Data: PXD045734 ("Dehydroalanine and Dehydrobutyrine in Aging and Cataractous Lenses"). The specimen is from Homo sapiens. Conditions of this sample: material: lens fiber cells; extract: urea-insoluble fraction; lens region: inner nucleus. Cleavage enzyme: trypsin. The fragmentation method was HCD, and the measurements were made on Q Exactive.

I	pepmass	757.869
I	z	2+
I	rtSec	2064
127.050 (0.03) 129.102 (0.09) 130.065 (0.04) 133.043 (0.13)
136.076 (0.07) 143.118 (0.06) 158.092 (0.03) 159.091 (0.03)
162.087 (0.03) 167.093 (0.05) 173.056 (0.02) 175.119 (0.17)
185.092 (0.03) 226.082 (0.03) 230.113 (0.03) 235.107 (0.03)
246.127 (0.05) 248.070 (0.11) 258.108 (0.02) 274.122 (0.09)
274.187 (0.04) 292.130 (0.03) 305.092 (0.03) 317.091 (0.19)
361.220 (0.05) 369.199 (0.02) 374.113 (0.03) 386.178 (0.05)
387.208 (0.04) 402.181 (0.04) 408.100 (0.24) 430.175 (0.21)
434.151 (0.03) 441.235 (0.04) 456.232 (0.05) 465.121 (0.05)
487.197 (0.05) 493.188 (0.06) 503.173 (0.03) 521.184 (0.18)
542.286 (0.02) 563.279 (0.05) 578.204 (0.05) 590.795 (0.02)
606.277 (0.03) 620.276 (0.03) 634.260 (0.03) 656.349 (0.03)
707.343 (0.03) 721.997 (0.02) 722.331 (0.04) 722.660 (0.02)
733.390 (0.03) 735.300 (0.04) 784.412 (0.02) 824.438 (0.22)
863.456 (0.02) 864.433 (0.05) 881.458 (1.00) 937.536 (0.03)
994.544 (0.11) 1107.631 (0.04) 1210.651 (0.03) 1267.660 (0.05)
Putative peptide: SC(+57.02)C(+57.02)LIPQTVSH(+57.02)R
Match confidence: fairly confident
PTMs: carbamidomethylation on C2, carbamidomethylation on C3 and carbamidomethylation on H11; Theoretical neutral mass: 1513.7130 Da; Matched intensity: 58%; Bond coverage: 9 of 11; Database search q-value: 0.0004; Protein match: Gamma-crystallin C (CRYGC, P07315); Position in protein: 78-89; Protein's organism: Homo sapiens; Measured neutral mass: 1513.723 Da; Order not shown by the fragments: S1-C2, T8-V9
Marked peaks: {"y7+": 881.458, "b3+": 408.100, "b4+": 521.184, "y1+": 175.119, "Imm-C(cam)": 133.043, "y8+": 994.544, "b2+": 248.070, "internal C(+57.02)L": 274.122, "a4+": 493.188, "internal C(+57.02)L-CO": 246.127, "y10+": 1267.660, "y7-NH3+": 864.433, "y3+": 456.232, "y7++": 441.235, "y9+": 1107.631, "internal C(+57.02)LI": 387.208, "y1-NH3+": 158.092, "internal PQTVSH(+57.02)": 707.343, "y5+": 656.349, "internal QT": 230.113, "internal C(+57.02)C(+57.02)L": 434.151, "b4-H2O+": 503.173, "y7-H2O+": 863.456, "y6+": 784.412, "y2+": 369.199}